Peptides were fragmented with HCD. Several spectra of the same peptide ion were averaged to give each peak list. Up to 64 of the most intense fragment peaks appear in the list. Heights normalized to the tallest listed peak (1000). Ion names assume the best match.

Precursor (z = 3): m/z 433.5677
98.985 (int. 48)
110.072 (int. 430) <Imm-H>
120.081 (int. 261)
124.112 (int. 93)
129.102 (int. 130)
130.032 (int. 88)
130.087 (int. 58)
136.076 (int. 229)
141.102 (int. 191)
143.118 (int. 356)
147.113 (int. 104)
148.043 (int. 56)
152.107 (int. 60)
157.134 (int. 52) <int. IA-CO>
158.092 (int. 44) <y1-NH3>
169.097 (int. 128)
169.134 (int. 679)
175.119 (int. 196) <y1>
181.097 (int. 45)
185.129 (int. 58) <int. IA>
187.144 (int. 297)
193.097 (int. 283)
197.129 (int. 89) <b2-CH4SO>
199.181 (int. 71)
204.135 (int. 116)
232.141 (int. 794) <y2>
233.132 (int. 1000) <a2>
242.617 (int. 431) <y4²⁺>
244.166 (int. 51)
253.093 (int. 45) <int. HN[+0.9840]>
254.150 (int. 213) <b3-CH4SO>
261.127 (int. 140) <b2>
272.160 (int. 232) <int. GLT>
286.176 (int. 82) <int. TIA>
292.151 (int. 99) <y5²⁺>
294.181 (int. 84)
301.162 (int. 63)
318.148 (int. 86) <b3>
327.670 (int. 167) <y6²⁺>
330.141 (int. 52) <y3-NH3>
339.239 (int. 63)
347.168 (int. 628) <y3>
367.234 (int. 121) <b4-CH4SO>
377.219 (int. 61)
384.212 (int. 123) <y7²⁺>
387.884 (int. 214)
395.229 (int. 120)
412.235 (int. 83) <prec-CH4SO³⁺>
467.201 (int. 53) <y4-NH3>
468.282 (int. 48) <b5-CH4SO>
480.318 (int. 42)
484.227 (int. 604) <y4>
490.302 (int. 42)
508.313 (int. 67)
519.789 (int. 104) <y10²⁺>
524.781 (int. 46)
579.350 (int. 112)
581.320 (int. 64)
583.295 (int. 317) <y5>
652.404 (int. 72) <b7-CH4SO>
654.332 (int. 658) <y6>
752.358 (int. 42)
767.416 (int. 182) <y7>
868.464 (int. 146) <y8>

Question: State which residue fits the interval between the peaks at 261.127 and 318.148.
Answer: The difference is 57.021, which corresponds to glycine (G), residue mass 57.021.

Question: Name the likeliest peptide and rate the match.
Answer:
- M[+15.9949]IGLTIAVHN[+0.9840]GR [99%]

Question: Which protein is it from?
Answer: Small ribosomal subunit protein uS19 (rpsS, P0A7U3), residues 44 to 55.

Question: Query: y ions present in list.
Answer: y1, y2, y3, y4, y5, y6, y7, y8 and y10.